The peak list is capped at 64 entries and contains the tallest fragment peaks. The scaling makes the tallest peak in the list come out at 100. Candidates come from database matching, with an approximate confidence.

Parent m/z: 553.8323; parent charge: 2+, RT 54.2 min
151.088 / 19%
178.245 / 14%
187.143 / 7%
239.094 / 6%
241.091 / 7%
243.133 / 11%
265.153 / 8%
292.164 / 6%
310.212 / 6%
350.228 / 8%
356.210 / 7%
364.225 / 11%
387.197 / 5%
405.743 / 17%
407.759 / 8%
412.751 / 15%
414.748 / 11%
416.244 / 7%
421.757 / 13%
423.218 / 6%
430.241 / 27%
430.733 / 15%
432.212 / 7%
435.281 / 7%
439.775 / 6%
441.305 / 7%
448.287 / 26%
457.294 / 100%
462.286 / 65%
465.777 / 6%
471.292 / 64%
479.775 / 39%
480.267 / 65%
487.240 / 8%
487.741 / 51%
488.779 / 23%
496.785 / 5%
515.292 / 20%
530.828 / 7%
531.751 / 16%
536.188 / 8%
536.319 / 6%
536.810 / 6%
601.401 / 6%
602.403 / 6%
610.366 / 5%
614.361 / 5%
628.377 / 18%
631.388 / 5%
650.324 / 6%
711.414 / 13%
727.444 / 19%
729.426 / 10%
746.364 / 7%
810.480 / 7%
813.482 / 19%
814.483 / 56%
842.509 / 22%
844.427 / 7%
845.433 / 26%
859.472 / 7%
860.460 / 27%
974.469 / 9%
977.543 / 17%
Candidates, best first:
1) RETKLTLVF | 99%
Calculated mass: 1105.6495 Da
Error: +0.5 ppm
Backbone bonds with an ion: 6 of 8
Organism: Homo sapiens
Precursor neutral mass: 1105.650 Da
Fragment ions:
265.153 y2
387.197 b3
515.292 b4
628.377 b5
729.426 b6
842.509 b7
421.757 b7^2
471.292 b8^2
610.366 b5-18
711.414 b6-18
356.210 b6-18^2
412.751 b7-18^2
462.286 b8-18^2

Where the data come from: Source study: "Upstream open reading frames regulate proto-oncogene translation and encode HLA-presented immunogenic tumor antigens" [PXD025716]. Derived from Homo sapiens. The sample: material: CD34-enriched hematopoietic progenitor cells from mobilized blood; clinical group: benign (no hematological malignancy); extract: HLA class I peptides (W6/32 immunoaffinity); method: nano-LC-MS/MS, Orbitrap Fusion Lumos, CID, positive. Peptides analyzed as is, no protease digest. MS2 fragmentation method: CID.